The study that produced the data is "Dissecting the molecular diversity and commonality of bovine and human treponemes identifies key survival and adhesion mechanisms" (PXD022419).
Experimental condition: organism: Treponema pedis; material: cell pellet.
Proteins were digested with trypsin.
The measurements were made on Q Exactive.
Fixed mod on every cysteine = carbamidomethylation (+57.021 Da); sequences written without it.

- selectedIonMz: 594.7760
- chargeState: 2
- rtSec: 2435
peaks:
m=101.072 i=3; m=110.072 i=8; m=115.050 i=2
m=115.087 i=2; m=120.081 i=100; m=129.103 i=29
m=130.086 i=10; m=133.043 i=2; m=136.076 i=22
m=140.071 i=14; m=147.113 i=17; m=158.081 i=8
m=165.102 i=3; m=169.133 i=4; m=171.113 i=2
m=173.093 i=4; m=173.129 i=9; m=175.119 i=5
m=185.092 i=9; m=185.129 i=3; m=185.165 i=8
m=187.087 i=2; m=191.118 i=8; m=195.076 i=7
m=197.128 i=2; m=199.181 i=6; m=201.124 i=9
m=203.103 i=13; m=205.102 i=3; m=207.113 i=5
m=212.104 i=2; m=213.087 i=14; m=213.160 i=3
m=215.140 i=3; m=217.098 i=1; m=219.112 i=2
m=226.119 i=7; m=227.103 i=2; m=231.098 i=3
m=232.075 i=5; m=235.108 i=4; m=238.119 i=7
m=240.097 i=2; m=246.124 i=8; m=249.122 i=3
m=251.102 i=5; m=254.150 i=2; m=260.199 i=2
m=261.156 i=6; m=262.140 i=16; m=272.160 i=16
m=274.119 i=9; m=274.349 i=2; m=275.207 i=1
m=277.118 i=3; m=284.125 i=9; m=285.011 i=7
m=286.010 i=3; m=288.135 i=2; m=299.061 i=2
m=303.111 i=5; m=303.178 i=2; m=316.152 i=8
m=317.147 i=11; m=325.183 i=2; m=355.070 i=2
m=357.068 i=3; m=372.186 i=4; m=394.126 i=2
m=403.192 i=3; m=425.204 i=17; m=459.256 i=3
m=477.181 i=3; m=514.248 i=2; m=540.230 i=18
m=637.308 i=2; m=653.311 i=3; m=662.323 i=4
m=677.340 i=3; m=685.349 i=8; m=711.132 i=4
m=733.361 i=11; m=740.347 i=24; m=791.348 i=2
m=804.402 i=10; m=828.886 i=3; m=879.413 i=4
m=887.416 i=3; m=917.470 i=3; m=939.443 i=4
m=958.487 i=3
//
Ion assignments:
- y1, 147.11
- y2, 262.14
- y3, 425.20
- y4, 540.23
- y5, 653.31
- y6, 740.35
- y7, 887.42
- b2, 231.10
- y1-H2O, 129.10
- y1-NH3, 130.09
- b2-H2O, 213.09
- b3-H2O, 284.13
- a2, 203.10
- int TA, 173.09
- int SI-CO, 173.13
- int AF-CO, 191.12
- int SI, 201.12
- int FS-CO, 207.11
- int FS-H2O, 217.10
- int AF, 219.11
- int FS, 235.11
- int SID, 316.15
- int DYD, 394.13
- Imm-F, 120.08
- Imm-Y, 136.08
First choice: ETAFSIDYDK [high]
PTMs: none
Monoisotopic mass: 1187.5346 Da
Precursor mass error: +2.4 ppm
Bond coverage: 8 of 9
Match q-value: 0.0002
Protein match: LOR/SDH bifunctional protein (TPE_0505, S6A2V6)
Observed mass: 1187.537 Da
Order taken from the database: E1-T2